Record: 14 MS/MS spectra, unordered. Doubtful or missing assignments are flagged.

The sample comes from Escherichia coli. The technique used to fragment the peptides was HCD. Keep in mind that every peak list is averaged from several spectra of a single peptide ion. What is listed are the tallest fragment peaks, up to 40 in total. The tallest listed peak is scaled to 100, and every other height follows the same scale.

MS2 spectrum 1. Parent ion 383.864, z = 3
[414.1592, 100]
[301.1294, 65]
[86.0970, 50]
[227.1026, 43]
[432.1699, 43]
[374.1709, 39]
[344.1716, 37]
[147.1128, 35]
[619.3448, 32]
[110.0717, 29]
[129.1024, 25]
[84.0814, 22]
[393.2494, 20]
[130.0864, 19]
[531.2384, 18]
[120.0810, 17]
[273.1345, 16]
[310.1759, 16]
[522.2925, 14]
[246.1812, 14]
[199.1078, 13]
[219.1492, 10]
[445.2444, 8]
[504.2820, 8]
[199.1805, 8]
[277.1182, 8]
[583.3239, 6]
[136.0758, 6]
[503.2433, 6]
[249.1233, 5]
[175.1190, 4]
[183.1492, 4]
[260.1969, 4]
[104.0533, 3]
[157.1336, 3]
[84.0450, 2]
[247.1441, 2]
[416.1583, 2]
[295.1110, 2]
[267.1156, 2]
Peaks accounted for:
  147.1128 y1
  246.1812 y2
  393.2494 y3
  522.2925 y4
  619.3448 y5
  310.1759 y5^2
  301.1294 b2
  432.1699 b3
  531.2384 b4
  129.1024 y1-H2O
  130.0864 y1-NH3
  504.2820 y4-H2O
  414.1592 b3-H2O
  273.1345 a2
  503.2433 a4
  199.1078 internal-PE-CO
  219.1492 internal-FV-CO
  227.1026 internal-PE
  247.1441 internal-FV
  249.1233 internal-EF-CO
  267.1156 internal-YM-CO
  277.1182 internal-EF
  295.1110 internal-YM
  374.1709 internal-PEF
  84.0450 imm E-H2O
  84.0814 imm K-NH3
  104.0533 imm M
  110.0717 imm H
  120.0810 imm F
  136.0758 imm Y
Putative IDs:
#1 HYMVPEFVK, 99%
Taxon: Escherichia coli

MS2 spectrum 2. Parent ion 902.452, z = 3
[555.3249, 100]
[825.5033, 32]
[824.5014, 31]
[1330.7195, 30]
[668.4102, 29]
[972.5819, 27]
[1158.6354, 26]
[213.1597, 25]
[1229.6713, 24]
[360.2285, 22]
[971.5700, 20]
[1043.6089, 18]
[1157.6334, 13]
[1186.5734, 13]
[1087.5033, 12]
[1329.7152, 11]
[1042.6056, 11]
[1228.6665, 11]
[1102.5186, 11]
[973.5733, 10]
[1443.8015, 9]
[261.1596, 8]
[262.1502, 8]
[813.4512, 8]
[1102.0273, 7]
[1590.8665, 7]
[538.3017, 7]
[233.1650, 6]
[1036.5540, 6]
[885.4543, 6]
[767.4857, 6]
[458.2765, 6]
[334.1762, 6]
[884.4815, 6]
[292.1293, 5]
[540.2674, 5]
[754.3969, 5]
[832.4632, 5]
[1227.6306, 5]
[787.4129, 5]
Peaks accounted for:
  540.2674 y4
  754.3969 y6
  885.4543 y7
  1087.5033 y9
  1186.5734 y10
  334.1762 b3
Putative IDs:
#1 IGYAVGSIKEMQEIVDSMTIETYK, 90%
Taxon: Escherichia coli

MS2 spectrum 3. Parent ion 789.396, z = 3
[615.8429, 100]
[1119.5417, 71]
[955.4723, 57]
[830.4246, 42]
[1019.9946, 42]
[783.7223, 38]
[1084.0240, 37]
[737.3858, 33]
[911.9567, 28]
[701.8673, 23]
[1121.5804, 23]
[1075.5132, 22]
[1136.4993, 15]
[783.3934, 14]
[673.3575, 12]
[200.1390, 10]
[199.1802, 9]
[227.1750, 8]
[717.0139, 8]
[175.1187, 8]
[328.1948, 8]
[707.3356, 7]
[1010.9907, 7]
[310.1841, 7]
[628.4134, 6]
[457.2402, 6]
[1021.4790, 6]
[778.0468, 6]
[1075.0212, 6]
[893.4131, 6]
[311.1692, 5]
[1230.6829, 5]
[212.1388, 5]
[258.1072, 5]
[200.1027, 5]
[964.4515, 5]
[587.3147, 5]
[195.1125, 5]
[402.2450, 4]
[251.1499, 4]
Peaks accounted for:
  175.1187 y1
  402.2450 y4
  628.4134 y6
  1230.6829 y11
  615.8429 y11^2
  673.3575 y12^2
  701.8673 y13^2
  737.3858 y14^2
  830.4246 y15^2
  911.9567 y16^2
  955.4723 y17^2
  1019.9946 y18^2
  1084.0240 y19^2
  1119.5417 y20^2
  200.1390 b2
  328.1948 b3
  457.2402 b4
  707.3356 b6
  893.4131 b7
  964.4515 b8
  1021.4790 b9
  1136.4993 b10
  1010.9907 y18-H2O^2
  1075.0212 y19-H2O^2
  1075.5132 y19-NH3^2
  310.1841 b3-H2O
  311.1692 b3-NH3
  783.3934 parent-H2O^3
  783.7223 parent-NH3^3
  199.1802 internal-LL-CO
  200.1027 internal-AQ
  227.1750 internal-LL
  258.1072 internal-QE
Putative IDs:
#1 KAQESYWAGN(deam)STREELLAVGR, 99%
Taxon: Escherichia coli

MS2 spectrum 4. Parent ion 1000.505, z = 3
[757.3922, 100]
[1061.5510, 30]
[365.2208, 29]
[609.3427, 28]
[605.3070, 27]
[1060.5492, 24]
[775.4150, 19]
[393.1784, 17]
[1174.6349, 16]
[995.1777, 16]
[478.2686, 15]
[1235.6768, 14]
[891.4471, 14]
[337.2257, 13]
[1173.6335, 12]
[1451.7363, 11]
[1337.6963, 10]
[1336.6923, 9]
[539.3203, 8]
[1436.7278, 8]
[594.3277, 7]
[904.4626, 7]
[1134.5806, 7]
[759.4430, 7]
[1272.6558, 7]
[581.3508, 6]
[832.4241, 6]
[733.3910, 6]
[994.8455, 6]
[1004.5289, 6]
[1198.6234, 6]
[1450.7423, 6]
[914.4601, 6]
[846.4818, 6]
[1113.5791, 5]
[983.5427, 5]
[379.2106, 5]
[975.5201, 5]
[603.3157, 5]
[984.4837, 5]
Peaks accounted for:
  379.2106 y3
  605.3070 y5
  775.4150 y7
  1060.5492 y10
  1173.6335 y11
  1336.6923 y12
  1451.7363 y13
  733.3910 b6
  846.4818 b7
  975.5201 b8
  832.4241 b14^2
  994.8455 parent-NH3^3
  995.1777 parent-NH3^3 13C
  1061.5510 y10 13C
  1174.6349 y11 13C
  1337.6963 y12 13C
Putative IDs:
#1 KAEQYLLENETTKN(deam)YLGIDGIPEFGR, 65%
#2 KAEQYLLEN(deam)ETTKNYLGIDGIPEFGR, 25%
The fragments leave the site open.
Taxon: Escherichia coli

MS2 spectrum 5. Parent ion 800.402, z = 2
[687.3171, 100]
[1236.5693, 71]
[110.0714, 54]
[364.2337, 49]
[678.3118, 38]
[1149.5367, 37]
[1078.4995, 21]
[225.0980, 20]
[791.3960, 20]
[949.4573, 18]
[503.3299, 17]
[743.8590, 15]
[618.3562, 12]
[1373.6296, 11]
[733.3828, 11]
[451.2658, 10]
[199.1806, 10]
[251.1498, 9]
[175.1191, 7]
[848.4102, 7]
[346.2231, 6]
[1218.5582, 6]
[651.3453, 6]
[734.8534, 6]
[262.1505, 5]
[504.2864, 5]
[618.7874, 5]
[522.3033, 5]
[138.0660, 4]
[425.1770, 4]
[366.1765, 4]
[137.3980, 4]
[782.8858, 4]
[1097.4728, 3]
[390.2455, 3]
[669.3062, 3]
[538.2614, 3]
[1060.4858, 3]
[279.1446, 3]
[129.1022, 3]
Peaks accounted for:
  175.1191 y1
  262.1505 y2
  390.2455 y3
  503.3299 y4
  618.3562 y5
  733.3828 y6
  848.4102 y7
  949.4573 y8
  1078.4995 y9
  1149.5367 y10
  1236.5693 y11
  618.7874 y11^2
  1373.6296 y12
  687.3171 y12^2
  743.8590 y13^2
  364.2337 b3
  451.2658 b4
  522.3033 b5
  651.3453 b6
  1097.4728 b10
  1060.4858 y9-H2O
  1218.5582 y11-H2O
  678.3118 y12-H2O^2
  734.8534 y13-H2O^2
  346.2231 b3-H2O
  199.1806 a2
  791.3960 parent-H2O^2
  225.0980 internal-HS
  251.1498 internal-LH
  425.1770 internal-HSAE
  110.0714 imm H
Putative IDs:
#1 ILHSAETDDDLKSR, 99%
Taxon: Escherichia coli

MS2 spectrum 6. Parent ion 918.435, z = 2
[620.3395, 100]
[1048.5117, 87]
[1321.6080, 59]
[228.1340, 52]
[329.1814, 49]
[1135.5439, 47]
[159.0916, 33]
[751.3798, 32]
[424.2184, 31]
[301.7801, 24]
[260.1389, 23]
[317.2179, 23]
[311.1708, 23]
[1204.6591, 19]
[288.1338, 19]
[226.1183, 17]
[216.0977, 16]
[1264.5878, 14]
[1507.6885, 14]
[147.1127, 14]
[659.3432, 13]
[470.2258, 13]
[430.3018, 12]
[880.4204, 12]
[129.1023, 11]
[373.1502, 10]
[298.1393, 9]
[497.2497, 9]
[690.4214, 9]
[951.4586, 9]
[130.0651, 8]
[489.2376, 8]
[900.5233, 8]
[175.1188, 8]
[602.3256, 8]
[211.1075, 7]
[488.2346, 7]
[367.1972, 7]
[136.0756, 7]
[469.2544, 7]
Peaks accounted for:
  147.1127 y1
  367.1972 y3
  424.2184 y4
  620.3395 y6
  751.3798 y7
  880.4204 y8
  951.4586 y9
  1048.5117 y10
  1135.5439 y11
  1264.5878 y12
  1321.6080 y13
  1507.6885 y14
  228.1340 b2
  329.1814 b3
  129.1023 y1-H2O
  211.1075 b2-NH3
  311.1708 b3-H2O
  497.2497 b4-H2O
  216.0977 internal-NT
  260.1389 internal-TW-CO
  288.1338 internal-TW
  298.1393 internal-PAE
  373.1502 internal-WGE
  136.0756 imm Y
  159.0916 imm W
Putative IDs:
#1 INTWGESPAEMPVGGYK, 99%
Taxon: Escherichia coli

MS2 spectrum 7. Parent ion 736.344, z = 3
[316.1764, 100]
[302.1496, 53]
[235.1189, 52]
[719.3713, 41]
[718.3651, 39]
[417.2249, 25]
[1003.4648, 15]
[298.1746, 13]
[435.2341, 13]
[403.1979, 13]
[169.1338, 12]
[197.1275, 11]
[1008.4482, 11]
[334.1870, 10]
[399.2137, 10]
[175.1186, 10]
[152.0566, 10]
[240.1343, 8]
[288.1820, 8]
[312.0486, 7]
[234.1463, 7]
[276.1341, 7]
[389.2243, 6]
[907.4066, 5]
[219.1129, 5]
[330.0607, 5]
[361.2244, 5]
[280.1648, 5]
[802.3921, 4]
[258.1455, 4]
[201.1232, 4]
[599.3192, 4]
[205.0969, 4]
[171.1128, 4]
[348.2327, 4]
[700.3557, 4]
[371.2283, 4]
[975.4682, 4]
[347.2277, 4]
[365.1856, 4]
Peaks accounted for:
  907.4066 y8
  1008.4482 y9
  201.1232 b2
  802.3921 b8
  1003.4648 b10
  234.1463 b5-H2O^2
  975.4682 a10
Putative IDs:
#1 ISARGMGESNPVTGNTC(cam)DNVK, 90%
Taxon: Escherichia coli

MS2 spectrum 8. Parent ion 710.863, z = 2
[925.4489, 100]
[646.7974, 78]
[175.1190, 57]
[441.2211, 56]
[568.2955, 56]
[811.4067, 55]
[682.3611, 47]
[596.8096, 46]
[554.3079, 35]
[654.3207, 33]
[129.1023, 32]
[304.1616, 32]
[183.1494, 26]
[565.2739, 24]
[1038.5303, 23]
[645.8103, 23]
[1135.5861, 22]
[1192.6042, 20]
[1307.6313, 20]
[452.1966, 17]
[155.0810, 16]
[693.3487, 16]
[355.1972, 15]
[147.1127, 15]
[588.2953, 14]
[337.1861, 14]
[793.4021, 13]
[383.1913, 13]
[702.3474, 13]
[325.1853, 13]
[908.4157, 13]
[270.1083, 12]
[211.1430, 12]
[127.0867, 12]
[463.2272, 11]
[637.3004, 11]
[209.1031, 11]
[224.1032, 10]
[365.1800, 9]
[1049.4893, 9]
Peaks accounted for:
  175.1190 y1
  304.1616 y2
  441.2211 y3
  554.3079 y4
  682.3611 y5
  811.4067 y6
  925.4489 y7
  463.2272 y7^2
  1038.5303 y8
  1135.5861 y9
  568.2955 y9^2
  1192.6042 y10
  596.8096 y10^2
  1307.6313 y11
  654.3207 y11^2
  383.1913 b4
  793.4021 y6-H2O
  908.4157 y7-NH3
  588.2953 y10-NH3^2
  645.8103 y11-NH3^2
  365.1800 b4-H2O
  355.1972 a4
  702.3474 parent-NH3^2
  127.0867 internal-GP-CO
  155.0810 internal-GP
  183.1494 internal-PL-CO
  211.1430 internal-PL
  270.1083 internal-N(deam)GP
  325.1853 internal-PLN
Putative IDs:
#1 IN(deam)GPLNEQLHER, 99%

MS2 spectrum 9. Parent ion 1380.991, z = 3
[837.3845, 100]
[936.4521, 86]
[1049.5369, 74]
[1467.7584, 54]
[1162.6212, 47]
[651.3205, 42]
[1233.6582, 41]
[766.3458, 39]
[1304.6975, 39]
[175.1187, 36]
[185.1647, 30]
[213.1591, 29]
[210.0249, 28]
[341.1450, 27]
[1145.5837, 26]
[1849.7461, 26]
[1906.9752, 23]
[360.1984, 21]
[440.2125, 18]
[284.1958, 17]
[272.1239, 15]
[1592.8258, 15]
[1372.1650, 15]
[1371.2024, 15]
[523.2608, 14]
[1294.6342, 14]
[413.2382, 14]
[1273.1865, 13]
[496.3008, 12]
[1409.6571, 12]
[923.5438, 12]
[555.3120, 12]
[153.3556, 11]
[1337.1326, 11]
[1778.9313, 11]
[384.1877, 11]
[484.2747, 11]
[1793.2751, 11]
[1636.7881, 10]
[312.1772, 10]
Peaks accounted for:
  175.1187 y1
  312.1772 y2
  496.3008 y4
  923.5438 y9
  1906.9752 y17
  651.3205 b5
  766.3458 b6
Putative IDs:
#1 IRM(ox)HPDQDTLKAM(ox)M(ox)QDAGFESVDYYNLTAGVVALHR, 60%

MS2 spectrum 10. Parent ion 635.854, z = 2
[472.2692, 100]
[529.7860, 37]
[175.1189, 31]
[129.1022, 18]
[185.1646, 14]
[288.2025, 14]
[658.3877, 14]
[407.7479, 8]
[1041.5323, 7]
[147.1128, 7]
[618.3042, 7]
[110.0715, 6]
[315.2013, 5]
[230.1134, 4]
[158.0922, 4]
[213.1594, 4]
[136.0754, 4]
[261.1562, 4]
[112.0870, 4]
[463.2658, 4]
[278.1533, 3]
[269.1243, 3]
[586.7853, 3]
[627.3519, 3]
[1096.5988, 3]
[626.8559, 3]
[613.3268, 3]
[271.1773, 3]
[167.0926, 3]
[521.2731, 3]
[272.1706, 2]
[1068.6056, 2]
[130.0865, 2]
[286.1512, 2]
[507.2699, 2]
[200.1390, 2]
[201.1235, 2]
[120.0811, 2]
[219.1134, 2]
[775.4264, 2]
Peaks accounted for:
  147.1128 y1
  315.2013 y3
  200.1390 b2
  129.1022 y1-H2O
  130.0865 y1-NH3
  201.1235 y2-NH3
  626.8559 parent-H2O^2
  627.3519 parent-NH3^2
Putative IDs:
#1 KAIN(deam)VSDQVPAK, 90%
Taxon: Escherichia coli

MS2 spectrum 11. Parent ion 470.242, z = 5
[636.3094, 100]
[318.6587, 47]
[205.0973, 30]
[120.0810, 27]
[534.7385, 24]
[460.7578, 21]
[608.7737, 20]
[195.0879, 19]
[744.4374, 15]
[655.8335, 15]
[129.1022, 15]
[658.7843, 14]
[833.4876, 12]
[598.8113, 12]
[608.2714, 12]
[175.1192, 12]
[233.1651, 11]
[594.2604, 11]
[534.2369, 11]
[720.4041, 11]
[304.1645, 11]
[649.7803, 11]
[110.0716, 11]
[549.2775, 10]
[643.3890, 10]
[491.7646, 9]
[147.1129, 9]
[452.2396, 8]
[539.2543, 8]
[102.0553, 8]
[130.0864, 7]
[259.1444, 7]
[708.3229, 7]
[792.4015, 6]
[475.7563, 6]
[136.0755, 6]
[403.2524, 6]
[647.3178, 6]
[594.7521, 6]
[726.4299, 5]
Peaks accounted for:
  147.1129 y1
  594.2604 y9^2
  658.7843 y10^2
  708.3229 y11^2
  720.4041 b7
  833.4876 b8
  129.1022 y1-H2O
  130.0864 y1-NH3
  649.7803 y10-H2O^2
  102.0553 imm E
  110.0716 imm H
  594.7521 y9^2 13C
Putative IDs:
#1 ITHLPTGIVVEC(cam)QDERSQHK, 90%
Taxon: Escherichia coli

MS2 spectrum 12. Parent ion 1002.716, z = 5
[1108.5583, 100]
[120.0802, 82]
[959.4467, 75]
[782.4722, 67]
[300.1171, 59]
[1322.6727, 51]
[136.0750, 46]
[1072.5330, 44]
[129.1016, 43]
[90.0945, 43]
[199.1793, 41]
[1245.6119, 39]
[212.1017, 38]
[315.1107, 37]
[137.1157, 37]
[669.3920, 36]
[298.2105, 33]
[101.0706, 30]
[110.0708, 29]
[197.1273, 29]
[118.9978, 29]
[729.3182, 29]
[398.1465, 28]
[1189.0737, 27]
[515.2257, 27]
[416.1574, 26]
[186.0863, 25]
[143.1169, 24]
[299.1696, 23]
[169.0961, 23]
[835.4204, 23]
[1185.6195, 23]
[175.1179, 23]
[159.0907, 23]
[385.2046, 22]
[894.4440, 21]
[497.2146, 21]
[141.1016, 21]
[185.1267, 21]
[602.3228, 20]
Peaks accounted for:
  175.1179 y1
  602.3228 y6
  959.4467 y11
  1072.5330 y12
  1185.6195 y13
  1322.6727 y14
  1108.5583 y22^2
  298.2105 b3
  669.3920 b7
  782.4722 b8
  835.4204 y17-NH3^2
  199.1793 a2
  185.1267 internal-IA
  186.0863 internal-GQ
  197.1273 internal-VP
  299.1696 internal-GQI
  300.1171 internal-PSD
  315.1107 internal-C(cam)PG
  101.0706 imm Q
  110.0708 imm H
  120.0802 imm F
Putative IDs:
#1 IIAVASNIPSDIVPDCTVVDLSGQILC(cam)PGFIDQHVHLIGGGGEAGPTTR, 60%

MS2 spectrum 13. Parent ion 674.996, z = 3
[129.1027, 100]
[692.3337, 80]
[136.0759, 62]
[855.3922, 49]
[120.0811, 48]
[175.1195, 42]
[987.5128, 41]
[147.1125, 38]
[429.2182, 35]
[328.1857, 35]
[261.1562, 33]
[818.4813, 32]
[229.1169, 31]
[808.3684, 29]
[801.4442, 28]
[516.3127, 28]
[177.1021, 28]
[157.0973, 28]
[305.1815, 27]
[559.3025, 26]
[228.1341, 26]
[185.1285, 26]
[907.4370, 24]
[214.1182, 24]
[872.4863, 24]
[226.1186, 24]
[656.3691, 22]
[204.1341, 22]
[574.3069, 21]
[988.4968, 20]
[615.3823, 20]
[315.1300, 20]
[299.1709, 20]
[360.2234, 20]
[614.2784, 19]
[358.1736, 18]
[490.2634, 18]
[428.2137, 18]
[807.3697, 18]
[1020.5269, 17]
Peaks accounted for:
  175.1195 y1
  692.3337 y7
  855.3922 y8
  185.1285 b2
  614.2784 b6
  429.2182 y4-H2O
  315.1300 internal-EGQ
  136.0759 imm Y
Putative IDs:
#1 IAEGQDIELAQYGTSNTGR, 90%
Taxon: Escherichia coli

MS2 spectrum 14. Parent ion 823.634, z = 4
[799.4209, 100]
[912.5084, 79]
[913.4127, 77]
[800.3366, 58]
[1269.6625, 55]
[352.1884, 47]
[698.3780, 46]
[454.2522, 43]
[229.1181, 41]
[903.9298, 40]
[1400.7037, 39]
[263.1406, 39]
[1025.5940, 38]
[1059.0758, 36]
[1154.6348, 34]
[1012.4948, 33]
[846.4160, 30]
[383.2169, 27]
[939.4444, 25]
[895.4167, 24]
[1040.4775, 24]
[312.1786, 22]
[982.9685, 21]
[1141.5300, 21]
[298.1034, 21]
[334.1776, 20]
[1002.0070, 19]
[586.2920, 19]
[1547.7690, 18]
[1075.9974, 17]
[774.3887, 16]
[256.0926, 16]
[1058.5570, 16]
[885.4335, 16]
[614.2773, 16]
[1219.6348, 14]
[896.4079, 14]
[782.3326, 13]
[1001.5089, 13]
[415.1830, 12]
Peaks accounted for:
  312.1786 y2
  383.2169 y3
  454.2522 y4
  698.3780 y6
  799.4209 y7
  912.5084 y8
  1025.5940 y9
  1154.6348 y10
  1269.6625 y11
  1400.7037 y12
  1547.7690 y13
  774.3887 y13^2
  846.4160 y15^2
  903.9298 y16^2
  939.4444 y17^2
  982.9685 y18^2
  1040.4775 y19^2
  1075.9974 y20^2
  614.2773 b6
  800.3366 b8
  1012.4948 b10
  1141.5300 b11
  782.3326 b8-H2O
  895.4167 b9-H2O
  896.4079 b9-NH3
  586.2920 a6
  229.1181 internal-VE
  415.1830 internal-VEAD
Putative IDs:
#1 IADQGEEGIVEADSADGSFMDELLTLMAAHR, 99%
Taxon: Escherichia coli